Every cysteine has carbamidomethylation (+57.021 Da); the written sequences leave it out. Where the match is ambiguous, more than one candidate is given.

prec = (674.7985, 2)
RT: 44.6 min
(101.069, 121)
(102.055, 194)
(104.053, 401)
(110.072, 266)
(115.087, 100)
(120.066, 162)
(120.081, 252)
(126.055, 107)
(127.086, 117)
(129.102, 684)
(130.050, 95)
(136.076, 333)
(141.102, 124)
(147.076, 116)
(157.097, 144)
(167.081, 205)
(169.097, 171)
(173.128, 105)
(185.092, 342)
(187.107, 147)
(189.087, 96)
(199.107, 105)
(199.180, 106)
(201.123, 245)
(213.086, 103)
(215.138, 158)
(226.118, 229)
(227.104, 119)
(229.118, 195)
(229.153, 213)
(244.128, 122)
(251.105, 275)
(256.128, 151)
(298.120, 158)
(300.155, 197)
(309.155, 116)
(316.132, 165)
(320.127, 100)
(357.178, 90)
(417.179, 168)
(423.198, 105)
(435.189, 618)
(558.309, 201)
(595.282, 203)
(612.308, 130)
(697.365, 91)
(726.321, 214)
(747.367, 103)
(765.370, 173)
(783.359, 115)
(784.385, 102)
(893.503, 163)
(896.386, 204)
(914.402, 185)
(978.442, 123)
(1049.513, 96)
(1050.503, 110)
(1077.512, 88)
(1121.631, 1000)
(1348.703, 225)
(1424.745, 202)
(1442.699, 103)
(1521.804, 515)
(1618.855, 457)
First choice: TSPASGGPQMPSMT
Confidence: 90%
Modified residues: none
Matched intensity: 25%
Cleavages seen: 6 of 13
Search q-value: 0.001
Species: Mus musculus
Neutral mass: 1347.582 Da
Order taken from the database: T1-S2, P3-A4, S5-Q9, P11-S12
Peaks accounted for: {"120.066": "y1 +T", "251.105": "y2 +M", "435.189": "y4 +PS", "189.087": "b2 +TS", "357.178": "b4 +PA", "783.359": "b9", "914.402": "b10 +M", "102.055": "y1-H2O", "320.127": "y3-H2O", "417.179": "y4-H2O", "896.386": "b10-H2O", "256.128": "internal SPA", "298.120": "internal MPS-H2O", "316.132": "internal MPS", "101.069": "immonium Q", "104.053": "immonium M"}

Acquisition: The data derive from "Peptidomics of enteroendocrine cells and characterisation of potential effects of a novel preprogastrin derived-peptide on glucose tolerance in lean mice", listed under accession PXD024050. The sample was taken from Mus musculus. No protease digestion was performed before the peptides were measured. Data were collected on Q Exactive.